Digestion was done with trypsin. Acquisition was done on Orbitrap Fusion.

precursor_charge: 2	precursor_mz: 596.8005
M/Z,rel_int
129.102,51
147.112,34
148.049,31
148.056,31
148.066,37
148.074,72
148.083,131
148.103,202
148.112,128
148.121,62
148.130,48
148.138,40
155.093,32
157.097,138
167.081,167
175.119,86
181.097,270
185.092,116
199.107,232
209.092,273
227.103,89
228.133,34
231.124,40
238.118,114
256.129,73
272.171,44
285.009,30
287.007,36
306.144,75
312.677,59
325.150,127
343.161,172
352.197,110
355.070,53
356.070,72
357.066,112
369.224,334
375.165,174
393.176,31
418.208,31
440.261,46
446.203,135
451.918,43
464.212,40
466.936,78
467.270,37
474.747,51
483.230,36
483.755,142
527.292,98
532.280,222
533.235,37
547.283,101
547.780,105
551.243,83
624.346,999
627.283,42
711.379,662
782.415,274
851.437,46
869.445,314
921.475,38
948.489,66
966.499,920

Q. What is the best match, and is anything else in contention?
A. EPPSASPSAPPR (confidence 99%)

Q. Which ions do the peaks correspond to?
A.
y(1)	175.119
y(2)	272.171
y(3)	369.224
y(4)	440.261
y(5)	527.292
y(6)	624.346
y(6)++	312.677
y(7)	711.379
y(8)	782.415
y(9)	869.445
y(10)	966.499
y(10)++	483.755
y(11)++	532.280
b(2)	227.103
y(3)-NH3	352.197
y(9)-H2O	851.437
y(10)-H2O	948.489
y(10)-H2O++	474.747
b(2)-H2O	209.092
b(3)-H2O	306.144
b(4)-H2O	393.176
b(5)-H2O	464.212
b(6)-H2O	551.243
a(2)	199.107
PS-CO internal	157.097
PS-H2O internal	167.081
PS internal	185.092
PSA-H2O internal	238.118
PSA internal	256.129
PSAS internal	343.161

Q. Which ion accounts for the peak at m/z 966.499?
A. At m/z 966.499: y(10), corresponding to the last 10 residues (PSASPSAPPR), charge 1+.

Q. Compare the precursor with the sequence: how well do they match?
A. Using the theoretical m/z of 596.8015, one obtains an error of -1.6 ppm.